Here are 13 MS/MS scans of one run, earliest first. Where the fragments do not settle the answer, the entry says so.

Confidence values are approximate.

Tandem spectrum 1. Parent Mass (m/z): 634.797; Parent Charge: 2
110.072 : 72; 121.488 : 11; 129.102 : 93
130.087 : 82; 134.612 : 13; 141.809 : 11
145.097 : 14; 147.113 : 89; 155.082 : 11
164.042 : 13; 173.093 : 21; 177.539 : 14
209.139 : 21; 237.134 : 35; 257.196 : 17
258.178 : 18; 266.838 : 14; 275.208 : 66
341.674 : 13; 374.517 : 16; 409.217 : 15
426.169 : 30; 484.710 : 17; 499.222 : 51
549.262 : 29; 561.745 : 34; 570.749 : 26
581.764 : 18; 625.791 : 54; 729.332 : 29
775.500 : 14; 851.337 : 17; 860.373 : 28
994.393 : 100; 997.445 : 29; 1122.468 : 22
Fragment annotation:
147.113	y1 +K
275.208	y2 +K
729.332	y6
860.373	y7 +M
997.445	y8 +H
499.222	y8 2+
173.093	b2 +AT
409.217	b4 +VH
994.393	b9
1122.468	b10 +K
561.745	b10 2+
129.102	y1-H2O
130.087	y1-NH3
257.196	y2-H2O
258.178	y2-NH3
155.082	b2-H2O
145.097	a2
625.791	p-H2O 2+
209.139	internal VH-CO
237.134	internal VH
110.072	Imm-H
Top hit: ATVHMSETDKK plus a sodium ion in place of a proton (+21.982 Da), site not determined
Confidence: strong
Also possible: none

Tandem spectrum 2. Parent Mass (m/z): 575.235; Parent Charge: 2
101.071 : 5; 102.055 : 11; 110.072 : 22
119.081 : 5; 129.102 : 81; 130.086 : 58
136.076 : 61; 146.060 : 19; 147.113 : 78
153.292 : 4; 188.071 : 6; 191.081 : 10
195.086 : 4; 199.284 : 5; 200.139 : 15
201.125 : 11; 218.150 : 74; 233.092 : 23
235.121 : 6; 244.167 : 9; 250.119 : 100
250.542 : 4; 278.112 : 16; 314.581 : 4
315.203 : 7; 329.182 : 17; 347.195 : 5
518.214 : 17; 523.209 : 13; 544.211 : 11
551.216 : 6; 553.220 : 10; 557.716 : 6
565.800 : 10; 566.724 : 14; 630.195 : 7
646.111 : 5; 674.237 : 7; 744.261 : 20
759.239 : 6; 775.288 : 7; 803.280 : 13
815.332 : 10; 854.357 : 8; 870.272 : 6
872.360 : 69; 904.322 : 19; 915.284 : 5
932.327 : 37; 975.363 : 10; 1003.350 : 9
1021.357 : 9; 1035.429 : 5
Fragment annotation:
147.113	y1 +K
218.150	y2 +A
347.195	y3 +E
815.332	y7
872.360	y8 +G
1035.429	y9 +Y
518.214	y9 2+
278.112	b2 +NY
523.209	b5 +GST
674.237	b6 +E(na)
803.280	b7 +E
932.327	b8 +E
1003.350	b9 +A
129.102	y1-H2O
130.086	y1-NH3
200.139	y2-H2O
201.125	y2-NH3
329.182	y3-H2O
854.357	y8-H2O
915.284	b8-NH3
250.119	a2
775.288	a7
904.322	a8
975.363	a9
566.724	p-NH3 2+
102.055	Imm-E
136.076	Imm-Y
Top hit: NYGSTEEEAK with a sodium ion in place of a proton (+21.982 Da); the site is not settled
Confidence: strong
Also possible: none

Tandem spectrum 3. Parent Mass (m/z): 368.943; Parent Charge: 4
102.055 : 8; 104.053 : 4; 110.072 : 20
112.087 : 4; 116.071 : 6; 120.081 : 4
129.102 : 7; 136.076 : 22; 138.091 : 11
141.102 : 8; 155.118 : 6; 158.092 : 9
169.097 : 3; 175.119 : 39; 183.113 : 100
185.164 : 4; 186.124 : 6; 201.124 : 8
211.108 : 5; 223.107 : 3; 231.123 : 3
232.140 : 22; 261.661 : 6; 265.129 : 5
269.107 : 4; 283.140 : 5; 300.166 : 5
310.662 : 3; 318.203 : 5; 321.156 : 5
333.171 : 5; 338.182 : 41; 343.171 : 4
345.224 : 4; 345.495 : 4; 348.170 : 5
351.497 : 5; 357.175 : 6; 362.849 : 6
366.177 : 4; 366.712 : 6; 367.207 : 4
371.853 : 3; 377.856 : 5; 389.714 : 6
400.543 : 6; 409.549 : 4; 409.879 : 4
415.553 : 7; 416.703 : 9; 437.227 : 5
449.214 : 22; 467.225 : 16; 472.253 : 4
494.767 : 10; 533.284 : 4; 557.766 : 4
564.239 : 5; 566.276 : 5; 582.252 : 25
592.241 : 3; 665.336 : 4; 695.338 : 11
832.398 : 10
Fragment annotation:
175.119	y1 +R
338.182	y2 +Y
467.225	y3 +E
582.252	y4 +D
695.338	y5 +I
348.170	y5 2+
832.398	y6 +H
416.703	y6 2+
566.276	y8 2+ +NK(cam)
377.856	y8 3+
415.553	y9 3+ +L
389.714	b6 2+
158.092	y1-NH3
321.156	y2-NH3
449.214	y3-H2O
564.239	y4-H2O
557.766	y8-NH3 2+
211.108	b2-H2O
494.767	b8-H2O 2+
102.055	a1
201.124	a2
300.166	internal NK(cam)
366.177	internal HID
437.227	internal NK(cam)H
110.072	Imm-H
112.087	Imm-R-NH3
136.076	Imm-Y
Top hit: EVLNK(cam)HIDEYR
Confidence: moderate
Also possible: none

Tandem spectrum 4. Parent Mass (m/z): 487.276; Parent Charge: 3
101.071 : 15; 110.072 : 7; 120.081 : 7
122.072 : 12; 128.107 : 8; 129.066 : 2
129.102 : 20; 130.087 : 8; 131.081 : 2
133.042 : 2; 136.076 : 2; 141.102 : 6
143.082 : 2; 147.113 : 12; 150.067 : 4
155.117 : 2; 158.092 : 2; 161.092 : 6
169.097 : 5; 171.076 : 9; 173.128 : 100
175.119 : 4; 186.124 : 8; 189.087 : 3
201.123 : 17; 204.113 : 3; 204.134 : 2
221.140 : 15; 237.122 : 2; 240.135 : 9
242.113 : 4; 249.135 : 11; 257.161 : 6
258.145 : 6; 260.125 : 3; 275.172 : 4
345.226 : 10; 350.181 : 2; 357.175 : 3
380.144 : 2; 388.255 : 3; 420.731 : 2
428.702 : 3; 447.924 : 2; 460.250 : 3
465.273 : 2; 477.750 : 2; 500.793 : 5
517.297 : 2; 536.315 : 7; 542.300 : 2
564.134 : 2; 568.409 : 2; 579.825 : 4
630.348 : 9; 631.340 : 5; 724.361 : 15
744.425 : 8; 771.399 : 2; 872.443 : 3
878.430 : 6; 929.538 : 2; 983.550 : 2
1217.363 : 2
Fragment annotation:
147.113	y1 +K
275.172	y2 +Q
388.255	y3 +L
517.297	y4 +E
631.340	y5 +N
744.425	y6 +I
929.538	y7 +K(cam)
465.273	y7 2+
500.793	y8 2+ +A
536.315	y9 2+ +A
579.825	y10 2+ +S
630.348	y11 2+ +T
201.123	b2 +TV
129.102	y1-H2O
130.087	y1-NH3
257.161	y2-H2O
258.145	y2-NH3
983.550	y8-NH3
173.128	a2
143.082	internal AA
161.092	internal TS-CO
171.076	internal TS-H2O
189.087	internal TS
242.113	internal TSA-H2O
260.125	internal TSA
357.175	internal INE
101.071	Imm-Q
Top hit: TVTSAAK(cam)INELQK
Confidence: strong
Also possible: none

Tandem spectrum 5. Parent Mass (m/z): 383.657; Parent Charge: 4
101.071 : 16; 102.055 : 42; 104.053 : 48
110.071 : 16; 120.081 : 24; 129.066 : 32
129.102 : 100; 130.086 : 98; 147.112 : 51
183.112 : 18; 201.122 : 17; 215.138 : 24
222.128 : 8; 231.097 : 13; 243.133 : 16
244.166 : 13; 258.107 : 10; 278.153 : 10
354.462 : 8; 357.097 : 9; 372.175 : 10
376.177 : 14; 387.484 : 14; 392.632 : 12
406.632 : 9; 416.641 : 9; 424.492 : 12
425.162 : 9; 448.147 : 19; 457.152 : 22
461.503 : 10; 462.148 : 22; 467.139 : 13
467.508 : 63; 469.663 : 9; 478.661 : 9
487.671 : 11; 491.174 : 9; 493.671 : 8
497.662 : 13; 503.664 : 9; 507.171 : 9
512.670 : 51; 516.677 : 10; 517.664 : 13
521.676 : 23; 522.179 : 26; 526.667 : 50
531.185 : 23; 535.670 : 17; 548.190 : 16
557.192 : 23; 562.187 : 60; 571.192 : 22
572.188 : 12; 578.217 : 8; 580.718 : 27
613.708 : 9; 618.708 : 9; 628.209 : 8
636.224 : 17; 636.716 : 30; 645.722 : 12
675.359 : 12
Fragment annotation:
147.112	y1 +K
278.153	y2 +M
487.671	y9 2+
531.185	y10 2+ +S
580.718	y11 2+ +V
243.133	b2 +IE
372.175	b3 +E
129.102	y1-H2O
130.086	y1-NH3
478.661	y9-H2O 2+
522.179	y10-H2O 2+
215.138	a2
102.055	Imm-E
104.053	Imm-M
Top hit: IEEVSSGPGC(cam)EAMK with a calcium ion in place of two protons (+37.947 Da); the site is not settled
Confidence: weak
Also possible: none

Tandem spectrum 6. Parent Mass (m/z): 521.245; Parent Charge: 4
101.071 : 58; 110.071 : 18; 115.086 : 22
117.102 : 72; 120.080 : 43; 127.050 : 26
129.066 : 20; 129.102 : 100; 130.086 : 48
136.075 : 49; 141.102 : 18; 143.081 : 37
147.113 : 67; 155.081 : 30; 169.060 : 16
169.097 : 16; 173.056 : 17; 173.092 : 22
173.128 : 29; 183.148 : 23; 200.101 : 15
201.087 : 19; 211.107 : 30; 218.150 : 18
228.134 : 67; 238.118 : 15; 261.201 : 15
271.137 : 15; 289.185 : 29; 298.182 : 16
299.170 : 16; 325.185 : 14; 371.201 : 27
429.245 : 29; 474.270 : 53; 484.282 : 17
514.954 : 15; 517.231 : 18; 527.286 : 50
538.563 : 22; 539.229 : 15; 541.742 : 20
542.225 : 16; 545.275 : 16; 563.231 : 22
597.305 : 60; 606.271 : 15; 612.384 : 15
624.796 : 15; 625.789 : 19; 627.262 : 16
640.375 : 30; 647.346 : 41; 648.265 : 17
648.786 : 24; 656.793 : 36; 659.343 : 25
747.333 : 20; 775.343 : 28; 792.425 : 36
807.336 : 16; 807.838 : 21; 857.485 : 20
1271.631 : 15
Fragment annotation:
147.113	y1 +K
218.150	y2 +A
289.185	y3 +A
474.270	y5 +GQ
659.343	y7 +GQ
606.271	y12 2+
656.793	y13 2+ +T
807.336	y16 2+ +GPM(ox)
228.134	b2 +VQ
299.170	b3 +A
129.102	y1-H2O
130.086	y1-NH3
775.343	y16-CH4SO 2+
211.107	b2-NH3
271.137	internal QAA
325.185	internal AVGP
101.071	Imm-Q
807.838	y16 2+ isotope
Top hit: VQAAVGPM(ox)TESLGQGQGQAAK with a calcium ion in place of two protons (+37.947 Da) (unlocalised)
Confidence: moderate
Also possible: VQAAVGP(ox)MTESLGQGQGQAAK + a calcium ion in place of two protons (+37.947 Da) (site open) (very weak)
The fragments leave the site open.

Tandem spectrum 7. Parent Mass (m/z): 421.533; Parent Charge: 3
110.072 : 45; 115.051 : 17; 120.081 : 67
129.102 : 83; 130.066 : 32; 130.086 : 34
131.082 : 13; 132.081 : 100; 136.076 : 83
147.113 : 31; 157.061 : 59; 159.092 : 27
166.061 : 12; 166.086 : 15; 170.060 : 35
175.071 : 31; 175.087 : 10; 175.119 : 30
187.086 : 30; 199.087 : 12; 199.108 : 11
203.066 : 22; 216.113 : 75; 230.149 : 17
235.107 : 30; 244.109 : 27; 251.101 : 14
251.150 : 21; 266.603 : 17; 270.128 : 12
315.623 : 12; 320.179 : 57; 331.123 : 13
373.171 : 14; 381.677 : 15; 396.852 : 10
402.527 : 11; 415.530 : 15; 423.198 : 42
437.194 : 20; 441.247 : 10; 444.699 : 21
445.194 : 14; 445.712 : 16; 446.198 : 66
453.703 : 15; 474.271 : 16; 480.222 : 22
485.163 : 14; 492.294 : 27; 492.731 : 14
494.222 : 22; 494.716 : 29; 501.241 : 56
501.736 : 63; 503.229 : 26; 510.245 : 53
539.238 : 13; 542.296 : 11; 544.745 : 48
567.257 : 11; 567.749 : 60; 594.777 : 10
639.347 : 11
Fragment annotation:
147.113	y1 +K
453.703	y7 2+
510.245	y8 2+ +L
402.527	y9 3+ +W
244.109	b2 +GW
331.123	b5 2+ +LHE(ca)
494.222	b8 2+ +LVN
129.102	y1-H2O
130.086	y1-NH3
130.066	y2-NH3 2+
373.171	y3-NH3
444.699	y7-H2O 2+
445.194	y7-NH3 2+
501.241	y8-H2O 2+
501.736	y8-NH3 2+
594.777	y9-NH3 2+
216.113	a2
415.530	p-H2O 3+
110.072	Imm-H
159.092	Imm-W
Top hit: GWLHELVNEK with a calcium ion in place of two protons (+37.947 Da) (unlocalised)
Confidence: strong
Also possible: none

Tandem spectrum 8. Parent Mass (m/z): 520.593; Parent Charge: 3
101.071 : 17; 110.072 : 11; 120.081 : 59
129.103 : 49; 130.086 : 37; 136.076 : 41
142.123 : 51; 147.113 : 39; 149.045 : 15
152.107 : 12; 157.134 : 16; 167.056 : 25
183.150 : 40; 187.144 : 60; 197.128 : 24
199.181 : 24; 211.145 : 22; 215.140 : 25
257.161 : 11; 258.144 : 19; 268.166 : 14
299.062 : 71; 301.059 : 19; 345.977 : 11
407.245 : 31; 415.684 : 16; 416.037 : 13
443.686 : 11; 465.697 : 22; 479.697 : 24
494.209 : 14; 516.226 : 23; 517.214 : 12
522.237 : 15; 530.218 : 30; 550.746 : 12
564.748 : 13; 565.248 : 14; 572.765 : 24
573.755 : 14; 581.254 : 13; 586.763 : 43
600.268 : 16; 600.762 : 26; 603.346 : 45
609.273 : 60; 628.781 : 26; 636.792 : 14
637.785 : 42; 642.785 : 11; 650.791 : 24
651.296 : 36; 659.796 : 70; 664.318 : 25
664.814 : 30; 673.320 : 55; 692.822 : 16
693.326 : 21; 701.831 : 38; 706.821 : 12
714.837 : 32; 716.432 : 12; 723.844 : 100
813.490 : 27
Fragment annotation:
147.113	y1 +K
581.254	y9 2+
673.320	y11 2+ +AL
723.844	y12 2+ +T
215.140	b2 +IT
129.103	y1-H2O
130.086	y1-NH3
257.161	y2-H2O
258.144	y2-NH3
664.318	y11-H2O 2+
714.837	y12-H2O 2+
197.128	b2-H2O
268.166	b3-H2O
187.144	a2
101.071	Imm-Q
136.076	Imm-Y
664.814	y11-H2O 2+ isotope
Top hit: ITALTYEVNELQK with a calcium ion in place of two protons (+37.947 Da) (unlocalised)
Confidence: weak
Also possible: none

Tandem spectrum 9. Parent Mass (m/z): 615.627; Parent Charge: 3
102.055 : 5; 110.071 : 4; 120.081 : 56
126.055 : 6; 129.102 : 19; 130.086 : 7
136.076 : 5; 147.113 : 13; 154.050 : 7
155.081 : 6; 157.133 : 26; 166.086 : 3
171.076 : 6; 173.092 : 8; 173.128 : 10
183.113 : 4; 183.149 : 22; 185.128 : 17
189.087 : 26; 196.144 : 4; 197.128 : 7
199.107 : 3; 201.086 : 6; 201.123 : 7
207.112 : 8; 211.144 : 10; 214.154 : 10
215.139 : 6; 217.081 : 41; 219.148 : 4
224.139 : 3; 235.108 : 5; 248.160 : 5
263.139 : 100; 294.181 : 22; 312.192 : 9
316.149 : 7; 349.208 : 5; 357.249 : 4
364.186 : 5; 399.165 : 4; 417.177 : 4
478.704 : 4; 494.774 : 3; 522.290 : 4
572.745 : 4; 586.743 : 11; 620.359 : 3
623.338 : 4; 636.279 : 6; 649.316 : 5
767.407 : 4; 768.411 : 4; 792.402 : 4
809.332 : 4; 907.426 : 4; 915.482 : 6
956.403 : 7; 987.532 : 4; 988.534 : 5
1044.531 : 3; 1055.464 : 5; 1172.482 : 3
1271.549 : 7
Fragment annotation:
166.086	y1 +F
263.139	y2 +P
364.186	y3 +T
217.081	b2 +SE
316.149	b3 +V
1172.482	b10
586.743	b10 2+
1271.549	b11 +V
636.279	b11 2+
189.087	a2
183.149	internal PI-CO
197.128	internal VP
199.107	internal TP
207.112	internal FS-CO
211.144	internal PI
215.139	internal IT
235.108	internal FS
294.181	internal PIT-H2O
312.192	internal PIT
102.055	Imm-E
110.071	Imm-H
120.081	Imm-F
Top hit: SEVFSSC(cam)HTHVPITPF
Confidence: strong
Also possible: none

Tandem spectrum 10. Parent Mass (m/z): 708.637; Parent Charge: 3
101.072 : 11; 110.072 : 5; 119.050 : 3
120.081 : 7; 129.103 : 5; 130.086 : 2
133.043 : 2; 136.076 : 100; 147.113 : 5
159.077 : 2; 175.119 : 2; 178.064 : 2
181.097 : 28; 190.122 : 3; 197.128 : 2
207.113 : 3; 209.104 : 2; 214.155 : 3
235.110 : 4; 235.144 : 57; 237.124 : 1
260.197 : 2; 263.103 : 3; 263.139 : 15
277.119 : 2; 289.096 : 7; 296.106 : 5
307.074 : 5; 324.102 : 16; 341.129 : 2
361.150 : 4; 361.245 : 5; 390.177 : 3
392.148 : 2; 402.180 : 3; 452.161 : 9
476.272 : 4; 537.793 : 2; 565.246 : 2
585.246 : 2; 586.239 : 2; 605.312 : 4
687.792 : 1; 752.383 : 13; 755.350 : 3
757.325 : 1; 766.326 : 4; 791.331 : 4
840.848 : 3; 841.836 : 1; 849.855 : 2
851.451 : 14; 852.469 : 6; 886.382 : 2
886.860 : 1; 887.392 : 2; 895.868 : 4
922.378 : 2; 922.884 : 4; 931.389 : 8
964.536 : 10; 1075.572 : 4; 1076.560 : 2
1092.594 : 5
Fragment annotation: none
Top hit: unknown

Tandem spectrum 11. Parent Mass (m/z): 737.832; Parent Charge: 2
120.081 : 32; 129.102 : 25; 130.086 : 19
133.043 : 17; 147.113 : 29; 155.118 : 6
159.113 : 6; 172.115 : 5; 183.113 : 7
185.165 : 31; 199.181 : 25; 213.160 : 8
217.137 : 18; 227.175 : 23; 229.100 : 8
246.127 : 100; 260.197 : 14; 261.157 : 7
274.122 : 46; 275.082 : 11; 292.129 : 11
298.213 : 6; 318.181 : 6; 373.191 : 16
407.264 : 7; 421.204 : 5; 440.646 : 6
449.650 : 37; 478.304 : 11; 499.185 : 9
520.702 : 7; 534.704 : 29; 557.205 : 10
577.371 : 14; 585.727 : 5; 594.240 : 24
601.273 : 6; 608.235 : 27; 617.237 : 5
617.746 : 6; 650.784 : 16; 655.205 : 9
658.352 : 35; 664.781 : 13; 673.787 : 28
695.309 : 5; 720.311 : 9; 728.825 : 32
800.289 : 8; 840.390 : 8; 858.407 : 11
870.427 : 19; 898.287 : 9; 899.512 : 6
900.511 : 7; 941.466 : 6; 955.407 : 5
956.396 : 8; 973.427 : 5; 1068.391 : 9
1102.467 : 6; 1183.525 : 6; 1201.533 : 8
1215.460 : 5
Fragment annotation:
147.113	y1 +K
260.197	y2 +I
407.264	y3 +F
478.304	y4 +A
577.371	y5 +V
973.427	y9
1102.467	y10 +E
1201.533	y11 +V
601.273	y11 2+
274.122	b2 +C(cam)L
373.191	b3 +V
655.205	b5 +ED(ca)
898.287	b8 +AGD
1068.391	b10 +VA
1215.460	b11 +F
129.102	y1-H2O
130.086	y1-NH3
955.407	y9-H2O
956.396	y9-NH3
1183.525	y11-H2O
133.043	a1
246.127	a2
728.825	p-H2O 2+
185.165	internal LV-CO
213.160	internal LV
261.157	internal FI
318.181	internal VAF
120.081	Imm-F
Top hit: C(cam)LVEDAGDVAFIK with a calcium ion in place of two protons (+37.947 Da); the site is not settled
Confidence: strong
Also possible: none

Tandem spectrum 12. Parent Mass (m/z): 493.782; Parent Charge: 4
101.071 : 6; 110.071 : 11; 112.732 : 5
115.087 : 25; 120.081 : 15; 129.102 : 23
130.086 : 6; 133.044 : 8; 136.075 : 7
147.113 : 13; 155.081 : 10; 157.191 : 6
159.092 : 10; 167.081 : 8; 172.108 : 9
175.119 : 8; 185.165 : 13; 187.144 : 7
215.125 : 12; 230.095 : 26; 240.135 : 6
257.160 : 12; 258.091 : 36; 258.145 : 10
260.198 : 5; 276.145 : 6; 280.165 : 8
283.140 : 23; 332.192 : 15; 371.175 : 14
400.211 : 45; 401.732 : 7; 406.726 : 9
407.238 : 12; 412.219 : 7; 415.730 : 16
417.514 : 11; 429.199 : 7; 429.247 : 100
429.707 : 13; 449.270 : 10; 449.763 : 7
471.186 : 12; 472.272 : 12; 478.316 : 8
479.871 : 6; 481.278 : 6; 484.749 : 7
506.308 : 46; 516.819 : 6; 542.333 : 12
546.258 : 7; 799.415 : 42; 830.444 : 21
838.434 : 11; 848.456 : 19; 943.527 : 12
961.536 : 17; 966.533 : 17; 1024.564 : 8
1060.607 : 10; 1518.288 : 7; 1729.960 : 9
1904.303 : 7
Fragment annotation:
147.113	y1 +K
332.192	y3 +GQ
429.247	y4 +P
215.125	y4 2+
542.333	y5 +L
799.415	y7 +PC(cam)
400.211	y7 2+
407.238	b4
506.308	b5 +V
848.456	b9
961.536	b10 +L
481.278	b10 2+
1060.607	b11 +V
129.102	y1-H2O
130.086	y1-NH3
257.160	y2-H2O
258.145	y2-NH3
412.219	y4-NH3
830.444	b9-H2O
415.730	b9-H2O 2+
943.527	b10-H2O
472.272	b10-H2O 2+
185.165	a2
478.316	a5
155.081	internal PG
230.095	internal PC(cam)-CO
258.091	internal PC(cam)
283.140	internal PGQ
371.175	internal IPC(cam)
101.071	Imm-Q
110.071	Imm-H
133.044	Imm-C(cam)
Top hit: VLHGVPGSTLVIPC(cam)LPGQK
Confidence: very strong
Also possible: none

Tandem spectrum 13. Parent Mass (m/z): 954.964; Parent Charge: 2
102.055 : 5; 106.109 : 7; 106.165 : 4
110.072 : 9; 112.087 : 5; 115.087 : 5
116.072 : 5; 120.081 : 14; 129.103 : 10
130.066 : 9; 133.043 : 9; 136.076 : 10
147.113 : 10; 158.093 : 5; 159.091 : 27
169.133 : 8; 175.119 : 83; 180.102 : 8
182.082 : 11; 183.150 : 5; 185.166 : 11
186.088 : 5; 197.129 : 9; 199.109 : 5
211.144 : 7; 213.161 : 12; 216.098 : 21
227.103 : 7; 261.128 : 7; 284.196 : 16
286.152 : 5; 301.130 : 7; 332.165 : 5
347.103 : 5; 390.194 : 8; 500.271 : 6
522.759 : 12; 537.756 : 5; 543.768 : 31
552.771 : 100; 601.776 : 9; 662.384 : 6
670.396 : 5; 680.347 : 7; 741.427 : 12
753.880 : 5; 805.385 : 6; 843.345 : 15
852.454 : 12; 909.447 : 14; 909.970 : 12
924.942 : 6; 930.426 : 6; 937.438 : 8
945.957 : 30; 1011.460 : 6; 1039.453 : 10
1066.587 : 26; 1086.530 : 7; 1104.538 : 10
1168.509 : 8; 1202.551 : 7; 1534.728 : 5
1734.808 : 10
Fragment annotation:
175.119	y1 +R
670.396	y6
741.427	y7 +A
1066.587	y10 +PVE
213.161	b2 +VL
284.196	b3 +A
843.345	b7
1039.453	b9 +PV
1168.509	b10 +E
1534.728	b14
1734.808	b16 +AE
158.093	y1-NH3
286.152	y2-H2O
852.454	y8-H2O
1202.551	y11-NH3
601.776	y11-NH3 2+
185.166	a2
1011.460	a9
945.957	p-H2O 2+
102.055	Imm-E
112.087	Imm-R-NH3
120.081	Imm-F
133.043	Imm-C(cam)
Top hit: VLAVFC(cam)DPVEAPVVAER plus a calcium ion in place of two protons (+37.947 Da), site not determined
Confidence: strong
Also possible: none

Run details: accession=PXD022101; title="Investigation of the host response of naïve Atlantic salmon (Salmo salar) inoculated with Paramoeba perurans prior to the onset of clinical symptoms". The sample originates from Salmo salar. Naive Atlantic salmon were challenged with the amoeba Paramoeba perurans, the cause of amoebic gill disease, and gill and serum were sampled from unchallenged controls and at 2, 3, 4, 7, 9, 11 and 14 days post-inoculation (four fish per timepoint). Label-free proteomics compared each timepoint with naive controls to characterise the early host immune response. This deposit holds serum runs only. Sample details: material: blood serum. The digest was prepared with trypsin. Instrument used: Q Exactive. Fragmentation used: HCD.